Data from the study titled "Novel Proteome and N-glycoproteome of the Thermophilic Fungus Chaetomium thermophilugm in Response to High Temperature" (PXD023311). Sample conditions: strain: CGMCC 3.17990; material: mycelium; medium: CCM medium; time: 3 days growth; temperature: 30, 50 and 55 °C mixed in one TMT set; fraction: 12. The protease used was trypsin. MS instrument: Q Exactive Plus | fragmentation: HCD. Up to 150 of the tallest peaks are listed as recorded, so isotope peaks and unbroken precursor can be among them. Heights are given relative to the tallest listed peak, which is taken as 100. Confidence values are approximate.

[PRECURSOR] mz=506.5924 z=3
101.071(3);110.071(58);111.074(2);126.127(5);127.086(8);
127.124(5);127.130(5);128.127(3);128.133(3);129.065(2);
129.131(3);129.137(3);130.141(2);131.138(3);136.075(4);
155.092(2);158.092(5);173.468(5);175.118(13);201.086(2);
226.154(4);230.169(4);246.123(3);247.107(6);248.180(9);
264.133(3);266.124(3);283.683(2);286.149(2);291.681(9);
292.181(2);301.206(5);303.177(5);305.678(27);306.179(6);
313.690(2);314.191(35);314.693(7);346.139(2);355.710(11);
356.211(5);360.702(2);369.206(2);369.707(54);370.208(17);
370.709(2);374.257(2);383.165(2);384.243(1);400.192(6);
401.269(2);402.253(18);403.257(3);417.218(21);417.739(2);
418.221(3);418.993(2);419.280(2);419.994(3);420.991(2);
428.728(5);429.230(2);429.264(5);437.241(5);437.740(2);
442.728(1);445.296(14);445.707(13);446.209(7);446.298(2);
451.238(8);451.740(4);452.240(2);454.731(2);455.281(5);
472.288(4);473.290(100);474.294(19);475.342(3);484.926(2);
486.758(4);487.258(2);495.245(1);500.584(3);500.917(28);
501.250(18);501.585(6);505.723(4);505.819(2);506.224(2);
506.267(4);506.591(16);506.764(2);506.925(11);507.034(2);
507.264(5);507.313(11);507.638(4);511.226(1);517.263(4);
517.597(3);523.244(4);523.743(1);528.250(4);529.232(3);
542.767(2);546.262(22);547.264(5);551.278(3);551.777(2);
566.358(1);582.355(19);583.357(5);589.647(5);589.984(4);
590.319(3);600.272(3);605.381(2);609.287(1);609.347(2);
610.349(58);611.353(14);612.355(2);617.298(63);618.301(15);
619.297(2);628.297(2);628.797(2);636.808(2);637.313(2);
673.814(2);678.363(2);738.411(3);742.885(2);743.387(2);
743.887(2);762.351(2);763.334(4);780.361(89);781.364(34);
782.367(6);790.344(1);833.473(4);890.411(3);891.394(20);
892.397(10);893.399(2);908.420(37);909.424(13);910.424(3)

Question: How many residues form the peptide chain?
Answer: Peptide length = 12 residues.

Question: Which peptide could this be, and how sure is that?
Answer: [TMT6plex]-ATAHQYAENGAR
Assignment confidence: 99%

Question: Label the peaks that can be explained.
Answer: 101.07 -> imm Q | 110.07 -> imm H | 111.07 -> imm H 13C | 126.13 -> tag reporter | 127.12 -> tag reporter | 127.13 -> tag reporter | 128.13 -> tag reporter | 128.13 -> tag reporter | 129.07 -> GA internal | 129.13 -> tag reporter | 129.14 -> tag reporter | 130.14 -> tag reporter | 131.14 -> tag reporter | 136.08 -> imm Y | 158.09 -> y1-NH3 | 175.12 -> y1 | 201.09 -> AE internal | 230.17 -> cleaved tag | 266.12 -> HQ internal | 286.15 -> y3-NH3 | 301.21 -> b1 | 303.18 -> y3 | 305.68 -> b4 2+ | 306.18 -> b4 2+ 13C | 360.70 -> b5-H2O 2+ | 369.71 -> b5 2+ | 370.21 -> b5 2+ 13C | 370.71 -> b5 2+ 13C2 | 374.26 -> a2 | 384.24 -> b2-H2O | 400.19 -> y4-NH3 | 402.25 -> b2 | 403.26 -> b2 13C | 417.22 -> y4 | 418.22 -> y4 13C | 442.73 -> b6-NH3 2+ | 445.30 -> a3 | 445.71 -> y8-H2O 2+ | 446.21 -> y8-H2O 2+ 13C | 446.30 -> a3 13C | 451.24 -> b6 2+ | 451.74 -> b6 2+ 13C | 452.24 -> b6 2+ 13C2 | 455.28 -> b3-H2O | 473.29 -> b3 | 474.29 -> b3 13C | 486.76 -> b7 2+ | 487.26 -> b7 2+ 13C | 500.58 -> precursor-H2O 3+ | 500.92 -> precursor-NH3 3+ | 501.25 -> precursor-NH3 3+ 13C | 501.59 -> precursor-NH3 3+ 13C2 | 506.59 -> precursor 3+ | 506.93 -> precursor 3+ 13C | 507.26 -> precursor 3+ 13C2 | 523.24 -> y9 2+ | 523.74 -> y9 2+ 13C | 528.25 -> y5-H2O | 529.23 -> y5-NH3 | 542.77 -> b8-NH3 2+ | 546.26 -> y5 | 547.26 -> y5 13C | 551.28 -> b8 2+ | 551.78 -> b8 2+ 13C | 582.36 -> a4 | 583.36 -> a4 13C | 600.27 -> y6-NH3 | 609.29 -> y11 2+ | 610.35 -> b4 | 611.35 -> b4 13C | 612.36 -> b4 13C2 | 617.30 -> y6 | 618.30 -> y6 13C | 628.30 -> b10-NH3 2+ | 628.80 -> b10-NH3 2+ 13C | 636.81 -> b10 2+ | 637.31 -> b10 2+ 13C | 738.41 -> b5 | 762.35 -> y7-H2O | 763.33 -> y7-NH3 | 780.36 -> y7 | 781.36 -> y7 13C | 782.37 -> y7 13C2 | 890.41 -> y8-H2O | 891.39 -> y8-NH3 | 892.40 -> y8-NH3 13C | 893.40 -> y8-NH3 13C2 | 908.42 -> y8 | 909.42 -> y8 13C | 910.42 -> y8 13C2

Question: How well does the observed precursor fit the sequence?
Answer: Calculated m/z 506.5935 implies an error of -2.1 ppm.

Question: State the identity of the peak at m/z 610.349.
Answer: At m/z 610.349 the ion is b4, which denotes the first 4 residues (ATAH), charge 1+.

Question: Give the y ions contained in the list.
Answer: y1, y3, y4, y5, y6, y7, y8, y9 and y11.

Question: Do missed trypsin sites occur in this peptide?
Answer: Missed sites: 0.